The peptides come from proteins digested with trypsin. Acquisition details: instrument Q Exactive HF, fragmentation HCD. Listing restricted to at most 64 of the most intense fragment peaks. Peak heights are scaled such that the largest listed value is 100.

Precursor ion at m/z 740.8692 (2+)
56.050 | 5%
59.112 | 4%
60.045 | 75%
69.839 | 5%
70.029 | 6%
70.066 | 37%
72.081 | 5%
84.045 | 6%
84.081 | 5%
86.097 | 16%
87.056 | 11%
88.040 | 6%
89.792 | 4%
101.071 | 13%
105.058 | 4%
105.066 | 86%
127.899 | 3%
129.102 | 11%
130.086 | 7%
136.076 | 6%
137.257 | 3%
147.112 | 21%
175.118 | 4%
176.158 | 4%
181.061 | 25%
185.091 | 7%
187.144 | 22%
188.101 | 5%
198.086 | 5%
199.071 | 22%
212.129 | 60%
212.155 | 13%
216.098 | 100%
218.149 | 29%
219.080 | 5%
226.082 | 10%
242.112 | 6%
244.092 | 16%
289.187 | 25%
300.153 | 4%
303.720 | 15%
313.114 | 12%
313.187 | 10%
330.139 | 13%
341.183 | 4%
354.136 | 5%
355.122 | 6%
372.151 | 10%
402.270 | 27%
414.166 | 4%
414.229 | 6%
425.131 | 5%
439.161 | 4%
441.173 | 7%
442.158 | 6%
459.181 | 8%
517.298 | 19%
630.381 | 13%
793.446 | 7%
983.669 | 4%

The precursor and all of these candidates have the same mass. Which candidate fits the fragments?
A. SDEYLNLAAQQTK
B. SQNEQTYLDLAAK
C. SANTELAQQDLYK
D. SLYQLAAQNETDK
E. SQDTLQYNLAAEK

Best fit: B

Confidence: almost certain, 99%
Peak annotations: 147.112 = y1; 218.149 = y2; 289.187 = y3; 402.270 = y4; 517.298 = y5; 630.381 = y6; 793.446 = y7; 216.098 = b2; 330.139 = b3; 459.181 = b4; 129.102 = y1-H2O; 130.086 = y1-NH3; 198.086 = b2-H2O; 199.071 = b2-NH3; 313.114 = b3-NH3; 441.173 = b4-H2O; 442.158 = b4-NH3; 60.045 = a1; 188.101 = a2; 226.082 = internal NE-H2O; 244.092 = internal NE; 300.153 = internal DLA; 372.151 = internal QNE; 84.045 = imm E-H2O; 84.081 = imm K-NH3; 86.097 = imm L/I; 87.056 = imm N; 88.040 = imm D; 101.071 = imm Q; 136.076 = imm Y